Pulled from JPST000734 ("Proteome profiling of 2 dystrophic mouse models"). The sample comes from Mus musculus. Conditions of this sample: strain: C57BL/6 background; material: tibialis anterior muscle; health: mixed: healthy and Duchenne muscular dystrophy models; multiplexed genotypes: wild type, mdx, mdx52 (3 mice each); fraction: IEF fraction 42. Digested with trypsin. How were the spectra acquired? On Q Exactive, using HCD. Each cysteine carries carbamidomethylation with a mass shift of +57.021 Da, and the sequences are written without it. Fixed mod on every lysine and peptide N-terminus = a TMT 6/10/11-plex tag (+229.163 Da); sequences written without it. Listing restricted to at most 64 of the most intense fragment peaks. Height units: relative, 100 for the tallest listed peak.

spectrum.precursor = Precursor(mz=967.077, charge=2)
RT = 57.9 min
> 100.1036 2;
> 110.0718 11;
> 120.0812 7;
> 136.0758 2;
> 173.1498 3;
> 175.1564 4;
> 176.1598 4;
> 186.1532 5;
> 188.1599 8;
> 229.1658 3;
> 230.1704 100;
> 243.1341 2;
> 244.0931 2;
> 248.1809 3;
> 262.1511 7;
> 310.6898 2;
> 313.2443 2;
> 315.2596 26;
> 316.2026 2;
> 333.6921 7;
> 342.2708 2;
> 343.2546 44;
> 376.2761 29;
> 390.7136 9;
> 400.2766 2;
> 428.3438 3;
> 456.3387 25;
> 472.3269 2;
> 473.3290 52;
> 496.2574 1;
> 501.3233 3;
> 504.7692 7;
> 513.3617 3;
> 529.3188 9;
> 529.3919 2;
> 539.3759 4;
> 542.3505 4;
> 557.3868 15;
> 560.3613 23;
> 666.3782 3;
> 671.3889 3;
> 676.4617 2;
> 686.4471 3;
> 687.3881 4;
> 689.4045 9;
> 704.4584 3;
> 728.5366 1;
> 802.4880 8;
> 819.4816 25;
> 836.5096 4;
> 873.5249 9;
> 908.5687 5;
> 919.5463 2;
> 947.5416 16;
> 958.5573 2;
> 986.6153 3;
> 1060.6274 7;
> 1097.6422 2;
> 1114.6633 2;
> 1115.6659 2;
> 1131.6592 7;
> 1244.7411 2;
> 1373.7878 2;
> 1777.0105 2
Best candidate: ILTFDQLALESPK
Est. probability: 99%
Explained intensity: 79%
Cleavages seen: 12 of 12
Protein: Large ribosomal subunit protein eL18 (Rpl18, P35980)
Residues: 120-132
Protein's organism: Mus musculus
Observed mass: 1932.139 Da
Order not shown by the fragments: none
Assigned peaks: y1 +K at 376.2761 | y2 +P at 473.3290 | y3 +S at 560.3613 | y4 +E at 689.4045 | y5 +L at 802.4880 | y6 +A at 873.5249 | y7 +L at 986.6153 | y8 +Q at 1114.6633 | b1 +I at 343.2546 | b2 +L at 456.3387 | b3 +T at 557.3868 | b4 +F at 704.4584 | b5 +D at 819.4816 | b6 +Q at 947.5416 | b7 +L at 1060.6274 | b8 +A at 1131.6592 | b9 +L at 1244.7411 | b10 +E at 1373.7878 | y3-H2O at 542.3505 | y4-H2O at 671.3889 | y8-NH3 at 1097.6422 | b3-H2O at 539.3759 | b4-H2O at 686.4471 | a1 at 315.2596 | a2 at 428.3438 | a3 at 529.3919 | a4 at 676.4617 | a6 at 919.5463 | precursor-NH3^2 at 958.5573 | internal-LE at 243.1341 | internal-DQ at 244.0931 | immonium F at 120.0812 | whole tag at 230.1704 | y8 M+1 at 1115.6659